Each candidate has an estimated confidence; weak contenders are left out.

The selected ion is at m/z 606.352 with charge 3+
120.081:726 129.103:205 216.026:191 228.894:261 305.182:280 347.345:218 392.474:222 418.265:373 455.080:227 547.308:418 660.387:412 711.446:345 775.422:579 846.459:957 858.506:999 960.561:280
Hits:
1) KIGITPTFLADIELGTK: 99%
Modifications: none | Calculated monoisotopic mass: 1816.0346 Da | Matched intensity: 79% | Backbone bonds with an ion: 8 of 16 | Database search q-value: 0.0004 | Order not shown by the fragments: K1-T7, G15-K17
Explained peaks: 120.081 immonium F, 129.103 y(1)-H2O, 305.182 y(3), 418.265 y(4), 547.308 y(5), 660.387 y(6), 711.446 b(7), 775.422 y(7), 846.459 y(8), 858.506 b(8)

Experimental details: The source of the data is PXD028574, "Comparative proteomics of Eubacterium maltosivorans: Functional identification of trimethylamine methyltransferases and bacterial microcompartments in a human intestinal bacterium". The sample was sourced from Eubacterium maltosivorans. Eubacterium maltosivorans, a human gut bacterium, was grown on different quaternary amines (carnitine, choline, betaine) and a further condition to identify proteins such as trimethylamine methyltransferases and bacterial microcompartment proteins involved in their degradation. Each condition was done in two biological replicates and analysed by shotgun proteomics. Recorded for this sample: material: cells; medium: basal medium with 2.5 g/L peptone and 2.5 g/L yeast extract; treatment: betaine; dose: 20 mM; time: late exponential phase. Cleaved with trypsin. MS/MS on Orbitrap Exploris 480, fragmentation by HCD.